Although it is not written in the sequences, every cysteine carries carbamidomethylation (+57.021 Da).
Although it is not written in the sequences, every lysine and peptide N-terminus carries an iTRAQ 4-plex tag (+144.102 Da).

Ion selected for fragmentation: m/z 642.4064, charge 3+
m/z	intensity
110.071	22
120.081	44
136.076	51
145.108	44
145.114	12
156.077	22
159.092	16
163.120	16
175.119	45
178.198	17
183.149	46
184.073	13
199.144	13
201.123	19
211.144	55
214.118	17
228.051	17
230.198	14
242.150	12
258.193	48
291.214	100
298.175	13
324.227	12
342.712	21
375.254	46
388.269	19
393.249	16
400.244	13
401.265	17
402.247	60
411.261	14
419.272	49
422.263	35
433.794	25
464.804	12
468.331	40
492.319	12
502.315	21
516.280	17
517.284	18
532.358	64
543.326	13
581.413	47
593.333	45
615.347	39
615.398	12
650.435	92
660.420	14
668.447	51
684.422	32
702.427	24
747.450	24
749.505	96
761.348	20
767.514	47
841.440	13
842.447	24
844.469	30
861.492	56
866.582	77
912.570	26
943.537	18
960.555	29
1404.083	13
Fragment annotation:
ion	m/z
y1	291.21
y2	419.27
y3	532.36
y4	660.42
y5	747.45
y6	861.49
y7	960.56
b1	258.19
b3	468.33
b4	581.41
b5	668.45
b6	767.51
b7	866.58
y2-H2O	401.27
y2-NH3	402.25
y6-NH3	844.47
y7-NH3	943.54
b5-H2O	650.44
b6-H2O	749.51
a1	230.20
internal-PL-CO	183.15
internal-VV	199.14
internal-LS	201.12
internal-PL	211.14
internal-VN	214.12
internal-QL	242.15
internal-PLL	324.23
internal-PLLS	411.26
tag ion	145.11
ID: IPLLSVVVVNSQLQK
Assignment confidence: confident
PTMs: only the fixed ones | Molecular formula: C83[13C]6H157N21[15N]2O23 | Theoretical neutral mass: 1924.1965 Da | Precursor mass error: +0.5 ppm | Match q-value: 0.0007 | Protein's organism: Mus musculus | Precursor neutral mass: 1924.197 Da | Termini: one end was not made by the enzyme | Residues whose order the peaks leave open: P2-L3

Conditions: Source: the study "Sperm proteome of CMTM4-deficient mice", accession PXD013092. Biological source: Mus musculus. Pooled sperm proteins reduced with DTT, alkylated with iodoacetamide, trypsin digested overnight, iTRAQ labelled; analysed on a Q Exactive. Protease used: trypsin. Run on Q Exactive.